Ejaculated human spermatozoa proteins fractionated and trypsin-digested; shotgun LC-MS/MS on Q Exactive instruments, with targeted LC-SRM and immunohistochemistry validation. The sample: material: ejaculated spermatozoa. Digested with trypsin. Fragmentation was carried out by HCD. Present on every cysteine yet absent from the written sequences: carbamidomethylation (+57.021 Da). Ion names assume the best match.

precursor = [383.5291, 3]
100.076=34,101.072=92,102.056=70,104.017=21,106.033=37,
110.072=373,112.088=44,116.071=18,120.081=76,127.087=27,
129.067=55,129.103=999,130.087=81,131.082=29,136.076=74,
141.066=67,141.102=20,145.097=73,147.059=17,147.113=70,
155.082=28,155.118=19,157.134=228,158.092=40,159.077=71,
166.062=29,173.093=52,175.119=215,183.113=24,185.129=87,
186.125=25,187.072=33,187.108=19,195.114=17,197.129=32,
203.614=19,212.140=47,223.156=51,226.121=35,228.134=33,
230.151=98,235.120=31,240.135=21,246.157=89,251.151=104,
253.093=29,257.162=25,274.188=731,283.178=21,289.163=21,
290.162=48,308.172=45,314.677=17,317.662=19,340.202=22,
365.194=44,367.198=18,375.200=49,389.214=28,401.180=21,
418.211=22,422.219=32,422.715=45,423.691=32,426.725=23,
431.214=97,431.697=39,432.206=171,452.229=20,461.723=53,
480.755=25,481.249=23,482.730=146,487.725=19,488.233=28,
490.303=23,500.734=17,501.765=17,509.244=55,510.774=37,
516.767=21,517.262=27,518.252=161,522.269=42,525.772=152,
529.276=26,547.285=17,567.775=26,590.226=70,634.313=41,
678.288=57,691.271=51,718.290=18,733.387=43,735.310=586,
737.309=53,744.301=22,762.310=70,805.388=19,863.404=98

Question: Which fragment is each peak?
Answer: imm E at 102.06; imm R-NH3 at 112.09; a2+ at 157.13; y1-NH3+ at 158.09; y1+ at 175.12; b2+ at 185.13; y3++ at 195.11; y2-NH3+ at 257.16; y2+ at 274.19; y3+ at 389.21; y7-NH3++ at 423.69; y7++ at 432.21; y8++ at 482.73; y9-H2O++ at 509.24; y4+ at 518.25; y5+ at 678.29; y6-NH3+ at 718.29; y6+ at 735.31; y7+ at 863.40

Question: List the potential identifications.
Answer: LATKGCEDVR
Match confidence: very high

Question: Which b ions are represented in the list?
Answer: b2.